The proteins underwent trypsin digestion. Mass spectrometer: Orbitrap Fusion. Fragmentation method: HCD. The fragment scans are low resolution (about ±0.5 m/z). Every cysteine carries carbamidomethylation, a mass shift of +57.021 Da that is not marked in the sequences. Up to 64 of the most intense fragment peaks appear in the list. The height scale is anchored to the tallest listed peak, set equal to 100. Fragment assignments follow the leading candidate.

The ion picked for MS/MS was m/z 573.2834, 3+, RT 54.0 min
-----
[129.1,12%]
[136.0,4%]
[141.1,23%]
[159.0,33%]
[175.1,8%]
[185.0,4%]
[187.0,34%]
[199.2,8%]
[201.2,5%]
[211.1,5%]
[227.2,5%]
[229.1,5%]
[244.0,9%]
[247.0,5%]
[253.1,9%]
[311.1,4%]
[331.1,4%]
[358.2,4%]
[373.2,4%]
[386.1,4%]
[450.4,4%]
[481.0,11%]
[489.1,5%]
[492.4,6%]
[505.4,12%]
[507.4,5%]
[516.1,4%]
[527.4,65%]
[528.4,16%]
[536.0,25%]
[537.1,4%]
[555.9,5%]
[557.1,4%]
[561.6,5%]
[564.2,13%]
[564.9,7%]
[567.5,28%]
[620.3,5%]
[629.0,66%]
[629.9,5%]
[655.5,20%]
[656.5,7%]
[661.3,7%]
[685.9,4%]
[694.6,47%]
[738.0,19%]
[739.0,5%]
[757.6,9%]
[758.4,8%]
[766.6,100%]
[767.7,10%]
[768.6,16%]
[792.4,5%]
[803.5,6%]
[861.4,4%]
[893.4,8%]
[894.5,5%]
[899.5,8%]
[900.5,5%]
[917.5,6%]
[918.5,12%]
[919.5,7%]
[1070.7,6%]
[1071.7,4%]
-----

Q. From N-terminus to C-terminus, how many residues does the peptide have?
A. Length: 17 residues.

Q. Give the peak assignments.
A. y15 2+ at 766.6, y12 2+ at 629.0, y5 at 527.4, y13 2+ at 694.6, b2 at 187.0, a2 at 159.0, precursor-H2O 3+ at 567.5, y10 2+ at 536.0, y6 at 655.5, y14 2+ at 738.0, y5 isotope at 528.4, y7 at 768.6, b3 at 244.0, y15-H2O 2+ at 757.6, y8 at 899.5, y1 at 175.1, y6 isotope at 656.5, y10 at 1070.7, y9 2+ at 507.4, y2-NH3 at 229.1, y8 isotope at 900.5, y8 2+ at 450.4, y10 isotope at 1071.7, b4 at 331.1

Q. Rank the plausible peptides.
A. GEGSMDAGNMLKPALAR, high, 99%

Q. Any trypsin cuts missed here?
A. Zero.

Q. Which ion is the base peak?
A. m/z: 766.6 | Ion: y15 2+ | Description: the last 15 residues (GSMDAGNMLKPALAR), charge 2+